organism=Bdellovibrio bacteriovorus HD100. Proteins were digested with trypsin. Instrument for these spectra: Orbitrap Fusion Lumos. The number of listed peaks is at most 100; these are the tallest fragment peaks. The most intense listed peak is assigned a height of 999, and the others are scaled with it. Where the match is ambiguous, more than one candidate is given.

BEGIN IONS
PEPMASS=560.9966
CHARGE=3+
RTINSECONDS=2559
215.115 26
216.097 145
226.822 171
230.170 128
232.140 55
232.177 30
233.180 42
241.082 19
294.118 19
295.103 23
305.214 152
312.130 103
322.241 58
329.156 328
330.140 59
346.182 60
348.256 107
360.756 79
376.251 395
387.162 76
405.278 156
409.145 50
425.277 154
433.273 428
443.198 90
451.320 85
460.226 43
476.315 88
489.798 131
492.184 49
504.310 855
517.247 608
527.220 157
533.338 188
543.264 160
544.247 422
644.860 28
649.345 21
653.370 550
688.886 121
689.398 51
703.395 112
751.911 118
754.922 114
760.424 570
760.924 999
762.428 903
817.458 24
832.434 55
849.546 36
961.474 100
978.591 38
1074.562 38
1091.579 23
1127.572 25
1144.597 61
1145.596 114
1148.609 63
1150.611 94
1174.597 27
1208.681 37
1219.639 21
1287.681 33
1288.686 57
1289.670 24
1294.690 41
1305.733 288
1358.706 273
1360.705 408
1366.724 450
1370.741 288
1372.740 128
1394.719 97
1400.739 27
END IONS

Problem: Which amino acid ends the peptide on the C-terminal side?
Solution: That is arginine (R).

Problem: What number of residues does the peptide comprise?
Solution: A total of 9 residues.

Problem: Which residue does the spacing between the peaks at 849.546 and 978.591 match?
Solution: Spacing 129.045 -> glutamate (E), residue mass 129.043.

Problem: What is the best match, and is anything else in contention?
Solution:
1. [TMTpro]-APTEEEIK[TMTpro]R | very strong, 99%

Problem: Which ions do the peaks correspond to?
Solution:
305.214 cleaved tag
348.256 a1
360.756 y3(2+)
376.251 b1
425.277 y4(2+)
489.798 y5(2+)
644.860 y8-NH3(2+)
653.370 y8(2+)
703.395 b4
832.434 b5
849.546 y4
961.474 b6
978.591 y5
1074.562 b7
1208.681 y7
1305.733 y8

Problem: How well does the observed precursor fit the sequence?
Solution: Referenced to the computed m/z of 560.9974, the error is -1.4 ppm.

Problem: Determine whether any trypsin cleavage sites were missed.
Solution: 1 found, after K8.